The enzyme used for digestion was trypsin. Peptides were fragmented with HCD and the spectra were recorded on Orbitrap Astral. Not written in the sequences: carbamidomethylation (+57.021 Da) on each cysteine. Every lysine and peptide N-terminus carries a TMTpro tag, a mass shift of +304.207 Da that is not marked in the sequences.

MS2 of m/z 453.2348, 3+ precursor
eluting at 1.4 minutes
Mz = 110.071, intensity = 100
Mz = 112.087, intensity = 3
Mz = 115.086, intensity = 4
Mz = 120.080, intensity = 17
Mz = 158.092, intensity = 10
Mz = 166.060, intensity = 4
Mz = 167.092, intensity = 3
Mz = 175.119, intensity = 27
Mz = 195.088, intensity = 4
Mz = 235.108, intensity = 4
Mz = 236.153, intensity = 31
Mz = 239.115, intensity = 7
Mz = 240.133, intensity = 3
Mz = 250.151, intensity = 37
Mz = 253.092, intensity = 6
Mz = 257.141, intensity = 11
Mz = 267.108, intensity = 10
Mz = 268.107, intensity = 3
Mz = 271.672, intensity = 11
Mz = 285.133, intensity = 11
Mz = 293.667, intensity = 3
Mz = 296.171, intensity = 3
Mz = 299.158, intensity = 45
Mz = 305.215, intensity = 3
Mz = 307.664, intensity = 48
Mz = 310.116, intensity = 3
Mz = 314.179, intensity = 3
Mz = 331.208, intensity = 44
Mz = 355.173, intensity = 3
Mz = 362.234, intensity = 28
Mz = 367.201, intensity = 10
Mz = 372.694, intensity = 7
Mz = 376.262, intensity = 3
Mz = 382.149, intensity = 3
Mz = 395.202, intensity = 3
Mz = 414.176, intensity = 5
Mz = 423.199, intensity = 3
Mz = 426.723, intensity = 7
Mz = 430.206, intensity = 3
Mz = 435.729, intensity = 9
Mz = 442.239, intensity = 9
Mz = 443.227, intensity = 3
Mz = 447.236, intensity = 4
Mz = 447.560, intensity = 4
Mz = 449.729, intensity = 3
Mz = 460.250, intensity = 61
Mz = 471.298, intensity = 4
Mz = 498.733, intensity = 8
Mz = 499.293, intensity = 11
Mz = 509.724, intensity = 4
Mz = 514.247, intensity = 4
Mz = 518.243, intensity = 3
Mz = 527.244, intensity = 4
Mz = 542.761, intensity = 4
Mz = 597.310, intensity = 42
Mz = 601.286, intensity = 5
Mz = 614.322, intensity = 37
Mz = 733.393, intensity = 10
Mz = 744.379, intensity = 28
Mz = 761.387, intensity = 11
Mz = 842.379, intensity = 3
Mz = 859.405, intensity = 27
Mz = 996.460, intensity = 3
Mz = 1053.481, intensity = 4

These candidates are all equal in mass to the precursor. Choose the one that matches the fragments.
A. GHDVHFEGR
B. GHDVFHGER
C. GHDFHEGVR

GHDFHEGVR, labeled C.

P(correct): 0.99
Peak labels: 110.071: immonium H, 460.250: y4, 307.664: b3^2+, 299.158: y5^2+, 331.208: y3, 597.310: y5, 250.151: b2^2+, 614.322: b3, 744.379: y6, 362.234: b1, 175.119: y1, 859.405: y7, 120.080: immonium F, 285.133: internal FH, 257.141: internal FH-CO, 761.387: b4, 499.293: b2, 733.393: a4, 267.108: internal HE, 158.092: y1-NH3, 442.239: y4-H2O, 498.733: y8^2+, 239.115: internal HE-CO, 372.694: y6^2+, 253.092: internal HD, 414.176: internal FHE, 471.298: a2, 514.247: b6^2+, 447.560: parent-NH3^3+, 447.236: parent-H2O^3+, 542.761: b7^2+, 305.215: whole tag, 112.087: immonium R-NH3, 430.206: y7^2+, 842.379: y7-NH3, 423.199: internal HEGV, 449.729: b5^2+, 314.179: y3-NH3, 443.227: y4-NH3, 996.460: y8